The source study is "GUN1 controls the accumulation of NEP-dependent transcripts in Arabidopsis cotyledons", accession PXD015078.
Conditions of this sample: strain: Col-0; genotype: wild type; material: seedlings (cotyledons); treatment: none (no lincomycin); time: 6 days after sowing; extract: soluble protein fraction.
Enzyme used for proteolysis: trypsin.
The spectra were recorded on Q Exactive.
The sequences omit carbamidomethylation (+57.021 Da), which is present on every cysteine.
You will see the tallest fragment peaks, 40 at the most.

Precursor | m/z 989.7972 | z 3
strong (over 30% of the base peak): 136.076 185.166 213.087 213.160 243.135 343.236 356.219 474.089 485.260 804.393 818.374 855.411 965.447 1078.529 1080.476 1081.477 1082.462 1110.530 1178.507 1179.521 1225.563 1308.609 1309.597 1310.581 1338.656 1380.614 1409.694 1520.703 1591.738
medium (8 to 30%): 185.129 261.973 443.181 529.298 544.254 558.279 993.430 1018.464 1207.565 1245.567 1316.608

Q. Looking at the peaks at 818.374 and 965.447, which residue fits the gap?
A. The two peaks differ by 147.073; this matches phenylalanine (F), residue mass 147.068.

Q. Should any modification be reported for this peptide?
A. None.

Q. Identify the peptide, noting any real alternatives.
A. VIETDPAEYCVVAPDTEIFCEGEPVK [0.99]

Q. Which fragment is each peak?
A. y13+ 1520.703, y8+ 965.447, a2+ 185.166, y3+ 343.236, y7+ 818.374, y11+ 1308.609, b8+ 855.411, y9+ 1078.529, b10+ 1178.507, b2+ 213.160, y14+ 1591.738, imm. Y 136.076, b9+ 1018.464, int. ETDP 443.181, y10+ 1207.565, y5+ 529.298, b5+ 558.279